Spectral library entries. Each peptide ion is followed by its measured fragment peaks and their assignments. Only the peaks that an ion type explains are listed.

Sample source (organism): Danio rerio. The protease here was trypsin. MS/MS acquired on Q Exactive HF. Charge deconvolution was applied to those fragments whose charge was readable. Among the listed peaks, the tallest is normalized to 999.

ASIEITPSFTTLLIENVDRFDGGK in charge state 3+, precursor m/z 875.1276
185.0931|19 int PS
187.1447|21 int IT-CO
197.1287|30 int IT-H2O
201.1238|62 int SI
215.1395|73 int IT
243.1346|132 int IE
244.1664|24 a3
254.1507|194 b3-H2O
261.1568|106 y3
272.1620|38 b3
330.1674|38 int SIE
356.2192|19 int IEI
373.2083|32 a4
383.1934|55 b4-H2O
401.2040|172 b4
433.2100|25 int TPSF
496.2761|30 b5-H2O
514.2883|26 b5
534.2566|25 int PSFTT
597.3229|19 b6-H2O
615.3378|21 b6
647.3441|22 int PSFTTL
679.3539|80 y6
794.3881|22 y7
839.4487|27 y15^2
1007.4981|118 y9
1046.5356|35 y19-H2O^2
1103.5754|29 y20-NH3^2
1118.5334|21 y10-H2O
1136.5334|167 y10
1362.7025|216 y12
1475.7820|65 y13
1576.8329|67 y14
1824.9504|50 y16
1911.9792|51 y17
1991.0275|71 y18-H2O
2009.0347|999 y18
2110.0825|633 y19
2223.1765|204 y20
2334.1985|61 y21-H2O
2352.2246|139 y21
Match confidence: very strong, 99%